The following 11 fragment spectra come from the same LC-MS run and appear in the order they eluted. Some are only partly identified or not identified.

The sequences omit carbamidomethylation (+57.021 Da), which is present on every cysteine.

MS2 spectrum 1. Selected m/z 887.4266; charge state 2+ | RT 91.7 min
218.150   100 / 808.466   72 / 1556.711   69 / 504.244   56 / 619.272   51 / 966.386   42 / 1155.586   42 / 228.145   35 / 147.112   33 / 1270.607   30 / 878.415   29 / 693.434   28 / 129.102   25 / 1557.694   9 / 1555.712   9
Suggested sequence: ARPVGVLN(deam)MTDDGGGDAK 90%
Precursor error: +1.3 ppm
Intensity explained: 97%
Taxon: Pseudomonas putida
Labelled peaks:
129.102,y1-H2O
147.112,y1
218.150,y2
228.145,b2
504.244,y6
619.272,y7
693.434,b7
808.466,b8
878.415,precursor-H2O++
966.386,y10
1155.586,b11
1270.607,b12
1556.711,b16

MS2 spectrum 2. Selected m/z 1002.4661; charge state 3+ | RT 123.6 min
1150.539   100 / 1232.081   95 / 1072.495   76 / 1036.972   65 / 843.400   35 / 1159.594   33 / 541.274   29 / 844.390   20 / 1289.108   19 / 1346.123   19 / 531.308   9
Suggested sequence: ANQN(deam)LYGVAPYQETKGEEYMGEPMRK as its M+1 isotope 30%; ANQNLYGVAPYQETKGEEYMGEPMRK as its M+2 isotope 20%; AN(deam)QNLYGVAPYQETKGEEYMGEPMRK as its M+1 isotope 10%; other 40%
Either deamidation, or the instrument picked a heavier isotope.
Labelled peaks, taking the likeliest candidate:
531.308,y4
843.400,b8-H2O
844.390,b8-NH3
1036.972,y17++
1072.495,y18++
1150.539,y20++
1232.081,y21++
1346.123,y23++

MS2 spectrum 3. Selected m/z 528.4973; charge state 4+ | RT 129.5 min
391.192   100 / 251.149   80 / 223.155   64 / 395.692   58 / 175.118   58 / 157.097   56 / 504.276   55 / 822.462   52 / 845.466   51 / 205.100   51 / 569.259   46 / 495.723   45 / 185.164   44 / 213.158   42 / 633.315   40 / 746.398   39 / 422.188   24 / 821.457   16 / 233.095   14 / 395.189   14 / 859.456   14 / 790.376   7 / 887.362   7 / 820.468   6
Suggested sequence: HLPENDHFFPEDQITDR as its M+1 isotope 85%; other 15%
Intensity explained: 48%
Taxon: Pseudomonas putida
Labelled peaks:
175.118,y1
223.155,a2
251.149,b2
391.192,y3
422.188,b7++
495.723,b8++
504.276,y4
569.259,b9++

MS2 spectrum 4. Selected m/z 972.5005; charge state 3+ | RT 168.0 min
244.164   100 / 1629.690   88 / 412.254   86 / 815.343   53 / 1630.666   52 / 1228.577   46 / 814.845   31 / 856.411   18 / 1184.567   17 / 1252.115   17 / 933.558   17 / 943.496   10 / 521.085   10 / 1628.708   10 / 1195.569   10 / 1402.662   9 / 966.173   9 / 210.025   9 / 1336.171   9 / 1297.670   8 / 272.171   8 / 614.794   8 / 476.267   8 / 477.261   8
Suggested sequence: VGDRIEADQSLLTLESDKASMEIPAPK as its M+2 isotope 60%; other 40%
Labelled peaks:
244.164,y2
412.254,y4
856.411,b8
943.496,y9
1297.670,b12

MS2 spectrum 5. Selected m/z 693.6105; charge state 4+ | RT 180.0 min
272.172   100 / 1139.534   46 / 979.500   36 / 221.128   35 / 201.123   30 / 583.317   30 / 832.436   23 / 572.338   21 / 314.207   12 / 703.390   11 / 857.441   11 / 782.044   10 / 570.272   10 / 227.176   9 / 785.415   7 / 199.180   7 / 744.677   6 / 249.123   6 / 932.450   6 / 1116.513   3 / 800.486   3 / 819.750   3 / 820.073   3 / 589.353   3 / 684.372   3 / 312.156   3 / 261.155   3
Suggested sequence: SLLLLGEGHCFRDQVLEACPTLNK as its M+1 isotope 60%; SLLLLGEGHCFRDQVLEACPTINK as its M+1 isotope 20%; other 20%
Mass alone cannot separate the I and L versions.
Labelled peaks, taking the likeliest candidate:
201.123,b2
261.155,y2
314.207,b3
572.338,y5
782.044,y20+++
857.441,y22+++
932.450,y8

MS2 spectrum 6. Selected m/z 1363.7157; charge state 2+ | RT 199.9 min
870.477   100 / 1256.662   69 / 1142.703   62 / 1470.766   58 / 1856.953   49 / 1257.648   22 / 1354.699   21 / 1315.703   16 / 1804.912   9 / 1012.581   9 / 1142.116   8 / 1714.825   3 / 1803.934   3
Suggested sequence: TNLDKLVIDLETN(deam)GTLDPEEAIRR 60%; other 40%
Labelled peaks:
870.477,y7
1012.581,b9
1142.116,y20++
1256.662,y11
1354.699,precursor-H2O++
1470.766,b13
1856.953,b17

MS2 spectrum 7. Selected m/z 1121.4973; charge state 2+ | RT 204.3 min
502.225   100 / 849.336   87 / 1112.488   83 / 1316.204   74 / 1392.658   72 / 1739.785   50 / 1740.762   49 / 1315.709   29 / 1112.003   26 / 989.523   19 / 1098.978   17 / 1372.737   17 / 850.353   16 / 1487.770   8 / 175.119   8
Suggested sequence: RETDTMDTFVESSWYFAR as its M+1 isotope 60%; other 40%
Labelled peaks:
175.119,y1
502.225,b4
849.336,b7
1112.003,precursor-H2O++
1112.488,precursor-NH3++
1392.658,y11
1739.785,y14

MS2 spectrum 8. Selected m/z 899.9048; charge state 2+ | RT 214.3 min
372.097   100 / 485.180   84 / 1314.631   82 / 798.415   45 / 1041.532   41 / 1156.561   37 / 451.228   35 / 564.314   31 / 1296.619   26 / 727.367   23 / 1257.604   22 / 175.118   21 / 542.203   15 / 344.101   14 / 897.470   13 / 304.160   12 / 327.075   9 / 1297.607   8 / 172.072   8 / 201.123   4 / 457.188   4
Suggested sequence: CGGN(-nh3)LGTDGSVAYLFER 70%; other 30%
Labelled peaks:
175.118,y1
304.160,y2
344.101,a4
372.097,b4
451.228,y3
457.188,a5
485.180,b5
542.203,b6
564.314,y4
727.367,y5
798.415,y6
897.470,y7
1041.532,y9
1156.561,y10
1257.604,y11
1296.619,y12-H2O
1297.607,y12-NH3
1314.631,y12

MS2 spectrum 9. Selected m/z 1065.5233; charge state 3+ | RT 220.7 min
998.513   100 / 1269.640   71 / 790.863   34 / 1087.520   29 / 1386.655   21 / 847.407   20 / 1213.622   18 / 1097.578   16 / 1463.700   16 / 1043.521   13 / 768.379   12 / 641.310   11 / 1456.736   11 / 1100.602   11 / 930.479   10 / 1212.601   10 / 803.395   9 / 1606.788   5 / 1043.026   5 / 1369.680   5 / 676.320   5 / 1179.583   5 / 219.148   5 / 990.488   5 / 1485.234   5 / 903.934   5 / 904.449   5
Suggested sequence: FVTLTNSYHGETIAAMSVGDVPLFTETYK as its M+3 isotope 85%; FVTLTN(deam)SYHGETIAAMSVGDVPLFTETYK as its M+2 isotope 5%
Either deamidation, or the instrument picked a heavier isotope.
Intensity explained: 54%
Taxon: Pseudomonas putida
Labelled peaks, taking the likeliest candidate:
219.148,a2
641.310,y5
803.395,b15++
903.934,b17-NH3++
990.488,b19++
998.513,y8
1097.578,y9
1212.601,y10
1269.640,y11
1463.700,b13

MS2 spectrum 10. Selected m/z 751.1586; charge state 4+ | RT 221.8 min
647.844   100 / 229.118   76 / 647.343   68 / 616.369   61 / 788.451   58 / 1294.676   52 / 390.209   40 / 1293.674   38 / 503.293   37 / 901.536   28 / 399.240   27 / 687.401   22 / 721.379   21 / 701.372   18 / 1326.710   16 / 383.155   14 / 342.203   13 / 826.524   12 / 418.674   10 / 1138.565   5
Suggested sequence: VTLQLDKSVDNLPTDSTASILTAGLLGEK as its M+2 isotope 60%; other 40%
Labelled peaks:
616.369,y6
687.401,y7
788.451,y8
901.536,y9
1326.710,b12

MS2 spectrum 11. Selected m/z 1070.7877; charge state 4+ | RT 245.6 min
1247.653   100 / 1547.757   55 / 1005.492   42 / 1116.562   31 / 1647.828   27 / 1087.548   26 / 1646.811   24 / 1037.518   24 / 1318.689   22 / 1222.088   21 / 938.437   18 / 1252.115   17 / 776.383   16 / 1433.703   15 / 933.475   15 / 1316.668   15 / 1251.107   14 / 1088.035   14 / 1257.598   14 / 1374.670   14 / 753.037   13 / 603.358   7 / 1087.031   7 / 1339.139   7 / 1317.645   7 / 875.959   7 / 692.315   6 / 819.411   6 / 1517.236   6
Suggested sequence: RQPGSSFKPFIYSAALDSGYTASSLVNDAPIVFVDESVDK as its M+2 isotope 90%
Intensity explained: 71%
Taxon: Pseudomonas putida
Labelled peaks:
692.315,y6
819.411,b15++
875.959,b16++
933.475,b17++
938.437,y8
1005.492,b19++
1037.518,y9
1087.031,b20++
1247.653,y11
1251.107,b24-H2O++
1316.668,b25++
1318.689,y12
1374.670,y39+++
1433.703,y13
1517.236,y29++
1547.757,y14
1646.811,y15
1647.828,y15 M+1

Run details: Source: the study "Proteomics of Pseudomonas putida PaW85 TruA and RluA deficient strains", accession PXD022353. The sample material stems from Pseudomonas putida KT2440. Conditions of this sample: strain: PaW85 (KT2440 isogenic); material: whole cells; genotype: truA deletion; medium: M9 glucose + casamino acids; time: mid-log phase. Protein digestion was performed with trypsin. Mass spectrometer used: LTQ Orbitrap XL.